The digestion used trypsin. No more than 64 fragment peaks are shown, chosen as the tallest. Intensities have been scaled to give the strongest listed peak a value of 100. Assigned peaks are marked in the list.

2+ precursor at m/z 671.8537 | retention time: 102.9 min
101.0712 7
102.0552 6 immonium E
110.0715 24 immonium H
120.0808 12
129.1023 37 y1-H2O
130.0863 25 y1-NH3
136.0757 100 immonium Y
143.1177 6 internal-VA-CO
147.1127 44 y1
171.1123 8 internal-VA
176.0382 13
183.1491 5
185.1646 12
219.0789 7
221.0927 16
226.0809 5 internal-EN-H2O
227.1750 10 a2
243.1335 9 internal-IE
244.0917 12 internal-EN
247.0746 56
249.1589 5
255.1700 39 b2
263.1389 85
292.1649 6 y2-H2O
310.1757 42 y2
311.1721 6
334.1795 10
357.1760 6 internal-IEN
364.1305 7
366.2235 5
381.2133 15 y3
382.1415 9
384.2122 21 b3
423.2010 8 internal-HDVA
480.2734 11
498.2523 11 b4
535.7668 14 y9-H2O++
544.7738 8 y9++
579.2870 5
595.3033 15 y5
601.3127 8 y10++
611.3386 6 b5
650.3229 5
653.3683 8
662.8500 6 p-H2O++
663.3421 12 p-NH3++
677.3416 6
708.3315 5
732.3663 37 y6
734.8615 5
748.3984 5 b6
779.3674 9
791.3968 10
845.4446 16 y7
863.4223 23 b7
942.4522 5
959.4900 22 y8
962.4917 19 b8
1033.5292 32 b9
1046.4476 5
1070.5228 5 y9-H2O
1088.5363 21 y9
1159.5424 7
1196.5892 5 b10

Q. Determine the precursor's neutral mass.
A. From (m/z − 1.00728) × 2 we get 1341.693 Da.

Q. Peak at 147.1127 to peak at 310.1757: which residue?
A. Observed 163.0630, residue mass 163.0633, matched to tyrosine (Y).

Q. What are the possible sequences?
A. [Formyl]-IIENLHDVAYK (fairly confident, 85%)

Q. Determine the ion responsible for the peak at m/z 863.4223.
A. What appears at m/z 863.4223 is b7, namely the first 7 residues (IIENLHD), charge 1+.

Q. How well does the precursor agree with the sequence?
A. From the calculated m/z, 671.8537, an error of 0.0 ppm follows.

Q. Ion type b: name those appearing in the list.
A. b2, b3, b4, b5, b6, b7, b8, b9 and b10.